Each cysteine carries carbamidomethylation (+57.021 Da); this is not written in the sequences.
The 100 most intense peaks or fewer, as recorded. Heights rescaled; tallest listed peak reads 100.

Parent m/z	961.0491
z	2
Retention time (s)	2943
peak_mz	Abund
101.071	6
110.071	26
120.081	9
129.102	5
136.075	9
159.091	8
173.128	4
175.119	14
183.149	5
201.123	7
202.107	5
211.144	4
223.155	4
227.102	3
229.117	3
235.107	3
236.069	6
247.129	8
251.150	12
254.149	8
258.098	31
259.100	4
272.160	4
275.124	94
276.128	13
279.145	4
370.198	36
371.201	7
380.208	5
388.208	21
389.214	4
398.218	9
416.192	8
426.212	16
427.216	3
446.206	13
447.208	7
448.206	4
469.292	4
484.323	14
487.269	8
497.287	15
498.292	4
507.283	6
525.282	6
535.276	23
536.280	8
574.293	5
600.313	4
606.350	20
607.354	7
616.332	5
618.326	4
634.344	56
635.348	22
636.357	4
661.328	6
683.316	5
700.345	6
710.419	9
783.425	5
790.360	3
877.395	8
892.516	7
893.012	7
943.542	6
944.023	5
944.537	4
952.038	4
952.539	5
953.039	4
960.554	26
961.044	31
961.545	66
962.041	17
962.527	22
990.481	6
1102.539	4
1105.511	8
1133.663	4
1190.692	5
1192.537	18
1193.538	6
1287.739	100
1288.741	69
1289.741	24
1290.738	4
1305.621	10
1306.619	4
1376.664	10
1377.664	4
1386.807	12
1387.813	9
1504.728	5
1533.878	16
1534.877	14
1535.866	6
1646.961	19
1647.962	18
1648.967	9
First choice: HHLFVPGPVNIPEPVIR [99%]
PTMs: none | Formula: C91H141N25O21 | Calculated monoisotopic mass: 1920.0734 Da | Bonds covered: 10 of 16 | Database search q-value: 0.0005 | Order not fixed by the main ion series: P8-I11, P12-E13, P14-I16
Matched peaks:
mz,ion
175.12,y1
484.32,y4
710.42,y6
1133.66,y10
1190.69,y11
1287.74,y12
1386.81,y13
1533.88,y14
1646.96,y15
892.52,y16^2
275.12,b2
388.21,b3
535.28,b4
634.34,b5
370.20,b3-H2O
616.33,b5-H2O
247.13,a2
507.28,a4
606.35,a5
952.04,p-H2O^2
961.04,p^2
183.15,int IP-CO
211.14,int IP
223.16,int HL-CO
227.10,int PE
251.15,int HL
254.15,int VPG
398.22,int HLF
497.29,int HLFV
110.07,imm(H)
120.08,imm(F)
276.13,b2+i
371.20,b3-H2O+i
389.21,b3+i
498.29,int HLFV+i
536.28,b4+i
607.35,a5+i
635.35,b5+i
893.01,y16^2+i
952.54,p-H2O^2+i
953.04,p-H2O^2+2i
961.55,p^2+i
962.04,p^2+2i
1288.74,y12+i
1289.74,y12+2i
1290.74,y12+3i
1387.81,y13+i
1534.88,y14+i
1647.96,y15+i
1648.97,y15+2i

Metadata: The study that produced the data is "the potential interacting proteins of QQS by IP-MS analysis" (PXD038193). Organism: Arabidopsis thaliana. Sample details: material: anthers; time: flower stage 12-15; genotype: QQS overexpression (35S:QQS-Flag); extract: anti-FLAG immunoprecipitation. Digested with trypsin. Acquired on LTQ with HCD.